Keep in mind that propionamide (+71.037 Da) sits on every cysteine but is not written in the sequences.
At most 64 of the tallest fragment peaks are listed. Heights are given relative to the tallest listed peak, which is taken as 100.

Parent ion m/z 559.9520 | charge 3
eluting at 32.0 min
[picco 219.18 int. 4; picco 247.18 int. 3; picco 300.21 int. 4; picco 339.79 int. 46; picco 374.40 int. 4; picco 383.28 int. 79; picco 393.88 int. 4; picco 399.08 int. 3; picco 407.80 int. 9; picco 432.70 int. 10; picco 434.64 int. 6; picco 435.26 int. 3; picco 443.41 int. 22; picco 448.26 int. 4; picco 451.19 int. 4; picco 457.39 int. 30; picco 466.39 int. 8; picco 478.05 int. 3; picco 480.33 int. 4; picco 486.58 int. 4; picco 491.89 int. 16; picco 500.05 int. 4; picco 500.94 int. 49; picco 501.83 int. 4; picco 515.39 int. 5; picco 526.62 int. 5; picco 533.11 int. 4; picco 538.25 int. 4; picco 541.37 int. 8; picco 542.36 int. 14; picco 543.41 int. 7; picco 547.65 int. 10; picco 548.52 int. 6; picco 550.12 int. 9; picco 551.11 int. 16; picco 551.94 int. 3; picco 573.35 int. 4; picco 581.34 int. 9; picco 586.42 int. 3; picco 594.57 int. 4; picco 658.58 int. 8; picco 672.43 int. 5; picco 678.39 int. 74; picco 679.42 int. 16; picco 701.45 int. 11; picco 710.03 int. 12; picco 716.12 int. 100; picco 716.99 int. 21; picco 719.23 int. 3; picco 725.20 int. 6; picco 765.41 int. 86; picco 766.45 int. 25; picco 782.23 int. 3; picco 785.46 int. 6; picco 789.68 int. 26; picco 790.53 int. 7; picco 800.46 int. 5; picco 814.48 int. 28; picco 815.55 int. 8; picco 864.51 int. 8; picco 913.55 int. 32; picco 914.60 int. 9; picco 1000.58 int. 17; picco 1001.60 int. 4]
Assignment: LKGSEADLVSPDYQR (confidence 0.99)
Elemental formula: C72H116N20O26
Monoisotopic mass: 1676.8370 Da
Precursor error: -1.7 ppm
Matched intensity: 62%
Order not shown by the fragments: L1-E5, Y13-R15
Fragment ions:
339.79	y5^2
383.28	y6^2
407.80	b8^2
432.70	y7^2
457.39	b9^2
466.39	y3
491.89	b10-H2O^2
500.94	b10^2
515.39	b5
581.34	y4
586.42	b6
678.39	y5
679.42	y5 iso1
701.45	b7
710.03	y13-H2O^2
765.41	y6
766.45	y6 iso1
814.48	b8
815.55	b8 iso1
864.51	y7
913.55	b9
914.60	b9 iso1
1000.58	b10
1001.60	b10 iso1

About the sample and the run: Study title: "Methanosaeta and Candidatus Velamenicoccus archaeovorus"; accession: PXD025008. Sample conditions: run type: fraction series; organism: Methanosaeta and Candidatus Velamenicoccus archaeovorus (enrichment culture); material: cells; medium: methanogenic medium with limonene as carbon source; fraction: gel slice 01. enzyme=trypsin. The instrument in this experiment was LTQ Orbitrap Velos; ions were fragmented by CID. The fragment scans are low resolution (about ±0.5 m/z).